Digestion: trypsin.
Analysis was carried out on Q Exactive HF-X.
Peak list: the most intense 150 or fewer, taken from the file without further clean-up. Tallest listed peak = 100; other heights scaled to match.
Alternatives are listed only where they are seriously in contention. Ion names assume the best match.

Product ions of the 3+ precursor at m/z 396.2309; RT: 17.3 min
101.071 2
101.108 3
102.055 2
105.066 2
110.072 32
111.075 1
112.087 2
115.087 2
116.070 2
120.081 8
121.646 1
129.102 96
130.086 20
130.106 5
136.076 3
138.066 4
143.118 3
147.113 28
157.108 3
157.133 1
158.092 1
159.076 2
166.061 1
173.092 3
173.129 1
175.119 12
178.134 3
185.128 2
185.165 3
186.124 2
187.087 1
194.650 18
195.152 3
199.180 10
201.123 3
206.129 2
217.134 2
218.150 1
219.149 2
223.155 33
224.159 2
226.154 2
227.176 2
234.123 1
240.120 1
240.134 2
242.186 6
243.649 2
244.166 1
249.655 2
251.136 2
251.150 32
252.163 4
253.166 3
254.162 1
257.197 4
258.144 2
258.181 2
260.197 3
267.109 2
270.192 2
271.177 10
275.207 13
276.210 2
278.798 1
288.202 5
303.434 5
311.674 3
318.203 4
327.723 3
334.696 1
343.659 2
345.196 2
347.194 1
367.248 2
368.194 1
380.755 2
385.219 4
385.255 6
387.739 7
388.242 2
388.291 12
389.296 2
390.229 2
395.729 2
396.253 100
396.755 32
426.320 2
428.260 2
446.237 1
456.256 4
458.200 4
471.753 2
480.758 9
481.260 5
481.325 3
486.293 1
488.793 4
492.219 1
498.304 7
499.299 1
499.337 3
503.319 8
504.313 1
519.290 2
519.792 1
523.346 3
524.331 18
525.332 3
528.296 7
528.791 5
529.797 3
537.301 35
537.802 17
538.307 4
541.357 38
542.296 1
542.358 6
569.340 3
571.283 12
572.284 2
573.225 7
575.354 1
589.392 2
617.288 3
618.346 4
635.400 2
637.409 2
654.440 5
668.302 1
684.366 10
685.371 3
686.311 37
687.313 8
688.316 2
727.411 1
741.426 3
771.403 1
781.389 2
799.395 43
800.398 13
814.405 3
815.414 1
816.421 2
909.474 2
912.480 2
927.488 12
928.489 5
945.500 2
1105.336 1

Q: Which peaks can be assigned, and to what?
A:
| m/z | ion |
|---|---|
| 147.11 | y1+ +K |
| 275.21 | y2+ +K |
| 388.29 | y3+ +L |
| 194.65 | y3++ |
| 503.32 | y4+ +D |
| 252.16 | y4++ |
| 618.35 | y5+ +D |
| 345.20 | y6++ +A |
| 480.76 | y8++ +RD |
| 537.30 | y9++ +L |
| 227.18 | b2+ +LL |
| 498.30 | b4+ +RD |
| 249.66 | b4++ |
| 569.34 | b5+ +A |
| 684.37 | b6+ +D |
| 799.40 | b7+ +D |
| 912.48 | b8+ +L |
| 129.10 | y1-H2O+ |
| 130.09 | y1-NH3+ |
| 257.20 | y2-H2O+ |
| 258.18 | y2-NH3+ |
| 486.29 | y4-NH3+ |
| 243.65 | y4-NH3++ |
| 471.75 | y8-H2O++ |
| 528.30 | y9-H2O++ |
| 528.79 | y9-NH3++ |
| 781.39 | b7-H2O+ |
| 199.18 | a2+ |
| 771.40 | a7+ |
| 390.23 | prec-H2O+++ |
| 385.22 | int. LRD |
| 456.26 | int. LRDA |
| 458.20 | int. RDAD |
| 101.11 | immonium K |
| 112.09 | immonium R-NH3 |
| 130.11 | y1-H2O+ isotope |
| 195.15 | y3++ isotope |
| 276.21 | y2+ isotope |
| 389.30 | y3+ isotope |
| 481.26 | y8++ isotope |
| 537.80 | y9++ isotope |
| 538.31 | y9++ 2nd isotope |
| 685.37 | b6+ isotope |
| 800.40 | b7+ isotope |

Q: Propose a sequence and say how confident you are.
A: LLRDADDLKK
Conf.: 99%
Other candidates: none

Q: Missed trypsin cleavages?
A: The number of missed sites is 2: after R3 and K9.

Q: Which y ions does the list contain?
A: y1, y2, y3, y4, y5, y6, y8 and y9.

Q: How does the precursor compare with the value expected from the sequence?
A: The deviation from the calculated m/z of 396.2312 is -0.7 ppm.